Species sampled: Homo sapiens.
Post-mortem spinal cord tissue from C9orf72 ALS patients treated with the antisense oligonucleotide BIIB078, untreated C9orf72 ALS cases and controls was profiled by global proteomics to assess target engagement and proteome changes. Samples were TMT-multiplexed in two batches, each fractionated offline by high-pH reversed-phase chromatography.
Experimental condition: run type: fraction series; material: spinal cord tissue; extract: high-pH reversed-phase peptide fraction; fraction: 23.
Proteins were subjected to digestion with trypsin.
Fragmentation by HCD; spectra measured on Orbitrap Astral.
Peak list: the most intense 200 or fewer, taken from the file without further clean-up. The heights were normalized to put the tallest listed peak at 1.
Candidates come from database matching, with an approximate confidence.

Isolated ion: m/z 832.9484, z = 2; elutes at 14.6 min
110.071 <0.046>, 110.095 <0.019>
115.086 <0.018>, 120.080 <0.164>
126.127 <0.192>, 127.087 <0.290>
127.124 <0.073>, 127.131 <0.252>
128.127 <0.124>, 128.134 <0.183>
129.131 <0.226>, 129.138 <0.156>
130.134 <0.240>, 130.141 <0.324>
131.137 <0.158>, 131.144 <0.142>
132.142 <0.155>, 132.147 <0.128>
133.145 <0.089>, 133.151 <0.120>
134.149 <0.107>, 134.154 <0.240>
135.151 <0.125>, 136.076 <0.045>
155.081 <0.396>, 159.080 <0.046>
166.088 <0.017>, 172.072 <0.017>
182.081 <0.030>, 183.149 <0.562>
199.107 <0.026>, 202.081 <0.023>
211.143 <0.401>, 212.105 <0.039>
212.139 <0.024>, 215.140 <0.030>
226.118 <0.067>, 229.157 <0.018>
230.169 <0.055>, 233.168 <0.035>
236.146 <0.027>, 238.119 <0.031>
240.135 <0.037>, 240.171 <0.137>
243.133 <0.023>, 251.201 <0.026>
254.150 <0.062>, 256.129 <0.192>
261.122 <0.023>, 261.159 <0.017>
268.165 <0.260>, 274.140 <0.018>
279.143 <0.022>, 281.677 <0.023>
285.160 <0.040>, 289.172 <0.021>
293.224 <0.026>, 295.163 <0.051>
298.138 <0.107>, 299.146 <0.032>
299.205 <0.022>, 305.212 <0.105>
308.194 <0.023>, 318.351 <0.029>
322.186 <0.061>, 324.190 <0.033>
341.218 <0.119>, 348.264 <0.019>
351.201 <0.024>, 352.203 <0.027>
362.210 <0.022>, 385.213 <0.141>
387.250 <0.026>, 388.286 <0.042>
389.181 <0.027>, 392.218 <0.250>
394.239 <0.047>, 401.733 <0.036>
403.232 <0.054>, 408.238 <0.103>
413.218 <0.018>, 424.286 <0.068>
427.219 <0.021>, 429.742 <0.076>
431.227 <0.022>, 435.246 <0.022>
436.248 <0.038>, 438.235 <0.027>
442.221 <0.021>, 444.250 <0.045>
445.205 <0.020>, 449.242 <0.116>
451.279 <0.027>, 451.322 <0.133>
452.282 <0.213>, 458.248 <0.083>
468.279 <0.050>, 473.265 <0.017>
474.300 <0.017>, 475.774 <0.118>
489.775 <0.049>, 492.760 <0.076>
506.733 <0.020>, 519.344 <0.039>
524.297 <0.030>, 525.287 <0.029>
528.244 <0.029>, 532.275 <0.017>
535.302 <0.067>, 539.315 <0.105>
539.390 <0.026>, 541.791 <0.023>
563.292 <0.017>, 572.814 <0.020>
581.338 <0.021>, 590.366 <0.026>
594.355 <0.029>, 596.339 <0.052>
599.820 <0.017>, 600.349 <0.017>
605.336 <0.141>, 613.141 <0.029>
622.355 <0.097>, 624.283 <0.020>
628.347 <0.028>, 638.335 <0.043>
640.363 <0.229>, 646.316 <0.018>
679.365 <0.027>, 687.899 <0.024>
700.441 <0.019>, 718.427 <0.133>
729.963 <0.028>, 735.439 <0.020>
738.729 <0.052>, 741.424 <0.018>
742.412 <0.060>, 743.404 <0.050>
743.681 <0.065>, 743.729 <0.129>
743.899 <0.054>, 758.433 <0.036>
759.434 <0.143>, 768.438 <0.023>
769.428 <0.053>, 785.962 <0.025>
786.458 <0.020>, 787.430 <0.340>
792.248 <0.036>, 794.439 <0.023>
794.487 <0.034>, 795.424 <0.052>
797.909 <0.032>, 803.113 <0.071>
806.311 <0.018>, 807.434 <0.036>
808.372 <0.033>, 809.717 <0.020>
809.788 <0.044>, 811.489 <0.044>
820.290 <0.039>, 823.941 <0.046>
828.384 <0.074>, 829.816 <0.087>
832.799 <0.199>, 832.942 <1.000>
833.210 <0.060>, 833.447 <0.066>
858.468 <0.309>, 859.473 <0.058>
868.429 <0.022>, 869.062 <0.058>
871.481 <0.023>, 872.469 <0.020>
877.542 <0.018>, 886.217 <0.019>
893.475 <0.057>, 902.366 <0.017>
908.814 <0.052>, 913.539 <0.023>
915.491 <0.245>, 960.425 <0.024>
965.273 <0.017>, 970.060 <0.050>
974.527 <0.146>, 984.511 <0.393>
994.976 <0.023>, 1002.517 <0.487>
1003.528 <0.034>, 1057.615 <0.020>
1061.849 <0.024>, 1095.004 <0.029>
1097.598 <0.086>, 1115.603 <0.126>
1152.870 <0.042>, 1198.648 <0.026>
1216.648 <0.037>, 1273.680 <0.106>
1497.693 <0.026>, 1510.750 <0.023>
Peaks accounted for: y1 at 182.08 | y2 at 295.16 | y3 at 392.22 | y4 at 449.24 | y8 at 807.43 | b1 at 452.28 | b2 at 539.32 | b3 at 640.36 | b4 at 787.43 | b5 at 858.47 | b6 at 915.49 | b7 at 1002.52 | b8 at 1115.60 | b9 at 1216.65 | b10 at 1273.68 | y4-H2O at 431.23 | y5-H2O at 532.28 | b3-H2O at 622.36 | b4-H2O at 769.43 | b7-H2O at 984.51 | b8-H2O at 1097.60 | b9-H2O at 1198.65 | a1 at 424.29 | a4 at 759.43 | a7 at 974.53 | prec-H2O 2+ at 823.94 | prec 2+ at 832.94 | int. TGP-H2O at 238.12 | int. TGP at 256.13 | int. GPL at 268.17 | Imm-F at 120.08 | Imm-Y at 136.08 | whole tag at 305.21 | reporter at 126.13 | reporter at 127.12 | reporter at 127.13 | reporter at 128.13 | reporter at 128.13 | reporter at 129.13 | reporter at 129.14 | reporter at 130.13 | reporter at 130.14 | reporter at 131.14 | reporter at 131.14 | reporter at 132.14 | reporter at 132.15 | reporter at 133.15 | reporter at 133.15 | reporter at 134.15 | reporter at 134.15 | reporter at 135.15 | prec 2+ iso1 at 833.45 | b5 iso1 at 859.47 | b7 iso1 at 1003.53
Putative peptide: (tmtpro)-FSTFAGSITGPLY (prob. 0.99)
Mods: a TMTpro tag on the N-terminus
Theoretical neutral mass: 1663.8782 Da
Precursor mass error: +2.4 ppm
Explained intensity: 54%
Bonds covered: 12 of 12
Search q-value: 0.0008
Species: Homo sapiens
Stretches of unproven order: none